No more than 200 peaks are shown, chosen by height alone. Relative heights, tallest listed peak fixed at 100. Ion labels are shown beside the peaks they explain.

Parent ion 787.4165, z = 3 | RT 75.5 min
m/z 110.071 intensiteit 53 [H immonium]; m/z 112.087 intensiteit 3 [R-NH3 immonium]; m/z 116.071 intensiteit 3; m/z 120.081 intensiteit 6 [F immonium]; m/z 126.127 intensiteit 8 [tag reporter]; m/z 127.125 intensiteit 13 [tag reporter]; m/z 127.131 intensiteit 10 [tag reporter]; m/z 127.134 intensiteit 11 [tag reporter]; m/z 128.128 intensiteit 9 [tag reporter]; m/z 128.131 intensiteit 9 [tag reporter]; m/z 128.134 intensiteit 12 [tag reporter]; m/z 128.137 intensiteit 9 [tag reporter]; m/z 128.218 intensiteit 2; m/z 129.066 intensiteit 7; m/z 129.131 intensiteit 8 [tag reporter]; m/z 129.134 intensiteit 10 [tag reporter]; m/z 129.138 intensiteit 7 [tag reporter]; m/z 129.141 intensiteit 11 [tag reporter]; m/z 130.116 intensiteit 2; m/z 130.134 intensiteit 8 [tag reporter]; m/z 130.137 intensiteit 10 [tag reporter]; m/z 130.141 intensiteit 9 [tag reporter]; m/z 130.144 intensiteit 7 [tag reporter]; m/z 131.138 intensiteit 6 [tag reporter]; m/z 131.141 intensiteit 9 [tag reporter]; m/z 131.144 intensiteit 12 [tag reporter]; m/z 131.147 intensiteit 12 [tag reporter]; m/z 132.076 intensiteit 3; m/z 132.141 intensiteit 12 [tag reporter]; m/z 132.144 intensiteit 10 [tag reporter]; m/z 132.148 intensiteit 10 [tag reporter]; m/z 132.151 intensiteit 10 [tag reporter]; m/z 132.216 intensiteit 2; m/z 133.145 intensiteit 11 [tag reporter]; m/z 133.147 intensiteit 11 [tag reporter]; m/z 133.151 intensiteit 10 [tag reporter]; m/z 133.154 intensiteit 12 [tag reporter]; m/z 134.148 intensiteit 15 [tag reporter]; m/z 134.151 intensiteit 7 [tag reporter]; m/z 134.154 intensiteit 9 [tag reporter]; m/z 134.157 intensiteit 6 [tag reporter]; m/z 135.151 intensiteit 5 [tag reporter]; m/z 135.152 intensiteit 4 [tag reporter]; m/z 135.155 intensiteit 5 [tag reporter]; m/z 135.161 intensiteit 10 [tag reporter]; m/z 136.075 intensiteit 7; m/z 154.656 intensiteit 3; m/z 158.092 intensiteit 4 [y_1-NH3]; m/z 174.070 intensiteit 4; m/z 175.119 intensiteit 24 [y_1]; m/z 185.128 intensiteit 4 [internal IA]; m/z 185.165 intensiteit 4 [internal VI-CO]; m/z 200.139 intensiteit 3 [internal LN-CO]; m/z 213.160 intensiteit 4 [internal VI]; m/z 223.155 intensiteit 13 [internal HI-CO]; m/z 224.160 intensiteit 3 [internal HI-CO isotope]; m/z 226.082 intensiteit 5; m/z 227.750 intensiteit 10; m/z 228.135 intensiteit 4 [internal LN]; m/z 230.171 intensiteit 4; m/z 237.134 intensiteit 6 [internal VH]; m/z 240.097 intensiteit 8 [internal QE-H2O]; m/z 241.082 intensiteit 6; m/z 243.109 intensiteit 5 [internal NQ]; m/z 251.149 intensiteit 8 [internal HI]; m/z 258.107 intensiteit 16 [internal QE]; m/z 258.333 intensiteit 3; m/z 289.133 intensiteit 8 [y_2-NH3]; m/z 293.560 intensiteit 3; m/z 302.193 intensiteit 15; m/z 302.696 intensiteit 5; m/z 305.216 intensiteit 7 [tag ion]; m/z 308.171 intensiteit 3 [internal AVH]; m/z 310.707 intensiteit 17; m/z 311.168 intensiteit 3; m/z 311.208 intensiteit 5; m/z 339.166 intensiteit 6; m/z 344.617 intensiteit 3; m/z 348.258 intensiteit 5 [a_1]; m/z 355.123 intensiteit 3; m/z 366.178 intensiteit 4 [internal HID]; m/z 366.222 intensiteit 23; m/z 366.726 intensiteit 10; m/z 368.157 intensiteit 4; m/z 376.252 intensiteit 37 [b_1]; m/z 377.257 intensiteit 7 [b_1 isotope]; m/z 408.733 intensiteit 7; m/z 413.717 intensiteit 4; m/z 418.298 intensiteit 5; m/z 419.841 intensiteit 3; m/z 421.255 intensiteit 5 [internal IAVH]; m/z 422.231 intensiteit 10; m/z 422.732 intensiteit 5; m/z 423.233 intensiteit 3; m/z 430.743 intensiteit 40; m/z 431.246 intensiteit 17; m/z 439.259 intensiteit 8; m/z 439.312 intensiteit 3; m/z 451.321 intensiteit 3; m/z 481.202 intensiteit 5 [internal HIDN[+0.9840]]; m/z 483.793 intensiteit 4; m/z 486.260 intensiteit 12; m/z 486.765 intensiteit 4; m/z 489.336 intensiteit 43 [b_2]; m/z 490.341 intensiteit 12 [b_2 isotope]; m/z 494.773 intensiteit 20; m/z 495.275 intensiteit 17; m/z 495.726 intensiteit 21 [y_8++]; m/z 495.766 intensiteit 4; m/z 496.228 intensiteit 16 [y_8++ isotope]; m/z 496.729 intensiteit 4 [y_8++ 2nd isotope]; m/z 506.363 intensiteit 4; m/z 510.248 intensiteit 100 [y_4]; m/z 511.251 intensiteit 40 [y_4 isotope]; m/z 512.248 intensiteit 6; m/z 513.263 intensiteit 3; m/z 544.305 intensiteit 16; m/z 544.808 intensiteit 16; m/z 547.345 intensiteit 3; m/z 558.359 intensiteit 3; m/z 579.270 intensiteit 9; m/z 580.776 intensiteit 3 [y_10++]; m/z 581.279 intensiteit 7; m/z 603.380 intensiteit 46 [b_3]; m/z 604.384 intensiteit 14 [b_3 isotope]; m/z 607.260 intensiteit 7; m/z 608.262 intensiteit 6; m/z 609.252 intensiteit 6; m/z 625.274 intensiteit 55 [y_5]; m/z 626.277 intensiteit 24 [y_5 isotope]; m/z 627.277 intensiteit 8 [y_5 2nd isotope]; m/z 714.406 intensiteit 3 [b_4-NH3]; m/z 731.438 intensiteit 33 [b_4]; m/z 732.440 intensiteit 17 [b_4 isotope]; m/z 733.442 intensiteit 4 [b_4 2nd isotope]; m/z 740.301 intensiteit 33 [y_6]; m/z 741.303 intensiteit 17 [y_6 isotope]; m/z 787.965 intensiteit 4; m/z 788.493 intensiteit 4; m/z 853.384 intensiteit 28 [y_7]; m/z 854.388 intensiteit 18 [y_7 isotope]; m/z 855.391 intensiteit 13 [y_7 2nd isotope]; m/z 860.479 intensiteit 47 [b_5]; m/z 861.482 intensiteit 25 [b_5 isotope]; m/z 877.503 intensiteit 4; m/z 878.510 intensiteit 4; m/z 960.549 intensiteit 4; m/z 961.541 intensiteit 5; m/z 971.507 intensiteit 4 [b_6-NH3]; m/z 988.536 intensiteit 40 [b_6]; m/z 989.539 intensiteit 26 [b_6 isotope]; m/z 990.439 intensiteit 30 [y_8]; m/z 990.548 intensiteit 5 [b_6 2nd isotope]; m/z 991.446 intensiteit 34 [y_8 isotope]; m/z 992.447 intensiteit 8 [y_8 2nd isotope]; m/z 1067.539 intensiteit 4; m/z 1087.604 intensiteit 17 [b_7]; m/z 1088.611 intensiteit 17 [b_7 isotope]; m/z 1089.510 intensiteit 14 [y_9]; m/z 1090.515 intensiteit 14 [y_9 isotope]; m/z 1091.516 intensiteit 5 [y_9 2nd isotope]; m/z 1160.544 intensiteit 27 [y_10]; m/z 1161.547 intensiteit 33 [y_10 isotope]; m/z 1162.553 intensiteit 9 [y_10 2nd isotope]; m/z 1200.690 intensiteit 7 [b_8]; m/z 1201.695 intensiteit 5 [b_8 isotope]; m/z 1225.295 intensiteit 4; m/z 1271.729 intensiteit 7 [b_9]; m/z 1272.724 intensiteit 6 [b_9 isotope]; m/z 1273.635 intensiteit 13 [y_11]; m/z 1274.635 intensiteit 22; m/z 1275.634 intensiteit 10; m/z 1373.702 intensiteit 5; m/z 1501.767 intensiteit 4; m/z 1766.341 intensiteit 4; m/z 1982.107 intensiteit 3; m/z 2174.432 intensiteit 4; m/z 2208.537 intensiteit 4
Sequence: [+304.2071]-ALNQEQVIAVHIDN[+0.9840]GFMR [99%]
PTMs: a TMTpro tag on the N-terminus and deamidation on N14
Theoretical neutral mass: 2359.2279 Da
Intensity explained: 75%
Cleavages seen: 15 of 17
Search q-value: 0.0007
From protein: GMP synthase [glutamine-hydrolyzing] (GMPS, P49915)
Position in protein: 259-276
Measured neutral mass: 2359.228 Da
Residues the ladder does not order: G15-M17

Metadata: Sample origin: Homo sapiens. For digestion, trypsin was used. Which fragmentation method? HCD.